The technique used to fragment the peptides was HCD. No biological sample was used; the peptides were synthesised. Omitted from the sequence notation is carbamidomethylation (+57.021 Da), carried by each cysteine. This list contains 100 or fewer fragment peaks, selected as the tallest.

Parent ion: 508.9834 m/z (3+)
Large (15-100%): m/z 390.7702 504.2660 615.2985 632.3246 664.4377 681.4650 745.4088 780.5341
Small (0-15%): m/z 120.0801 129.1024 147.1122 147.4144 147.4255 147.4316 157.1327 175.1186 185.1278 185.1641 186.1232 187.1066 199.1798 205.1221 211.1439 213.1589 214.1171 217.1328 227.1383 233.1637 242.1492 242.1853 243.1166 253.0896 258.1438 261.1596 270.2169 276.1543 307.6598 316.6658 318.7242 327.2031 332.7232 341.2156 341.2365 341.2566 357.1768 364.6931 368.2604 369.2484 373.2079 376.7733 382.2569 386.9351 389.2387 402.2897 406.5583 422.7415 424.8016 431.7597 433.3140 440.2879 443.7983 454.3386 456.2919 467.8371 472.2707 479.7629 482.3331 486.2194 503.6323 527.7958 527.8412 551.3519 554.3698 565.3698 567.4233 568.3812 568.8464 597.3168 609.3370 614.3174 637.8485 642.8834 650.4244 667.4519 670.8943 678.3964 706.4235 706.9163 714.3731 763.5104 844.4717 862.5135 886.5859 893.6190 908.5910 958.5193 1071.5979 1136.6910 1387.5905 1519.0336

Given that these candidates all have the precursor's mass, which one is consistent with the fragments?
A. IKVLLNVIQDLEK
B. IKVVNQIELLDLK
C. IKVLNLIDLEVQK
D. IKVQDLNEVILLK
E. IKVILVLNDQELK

Answer: A

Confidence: very high
Ions assigned: [(129.1024, "y1-18"), (147.1122, "y1"), (185.1641, "int VL-28"), (186.1232, "int NV-28"), (213.1589, "int VL"), (214.1171, "int NV"), (242.1492, "int IQ"), (242.1853, "b2"), (258.1438, "y2-18"), (276.1543, "y2"), (307.6598, "y5-18^2+"), (316.6658, "y5^2+"), (327.2031, "int LNV"), (332.7232, "b6-17^2+"), (341.2156, "int LLN"), (341.2365, "b6^2+"), (341.2566, "b3"), (357.1768, "int IQD"), (364.6931, "y6-17^2+"), (373.2079, "y6^2+"), (382.2569, "b7-17^2+"), (389.2387, "y3"), (390.7702, "b7^2+"), (422.7415, "y7^2+"), (440.2879, "int VLLN"), (454.3386, "b4"), (479.7629, "y8^2+"), (486.2194, "int QDLE"), (504.2660, "y4"), (527.7958, "y9-17^2+"), (567.4233, "b5"), (614.3174, "y5-18"), (615.2985, "y5-17"), (632.3246, "y5"), (664.4377, "b6-17"), (681.4650, "b6"), (706.4235, "y12^2+"), (745.4088, "y6"), (763.5104, "b7-17"), (780.5341, "b7"), (844.4717, "y7"), (893.6190, "b8"), (958.5193, "y8"), (1071.5979, "y9")]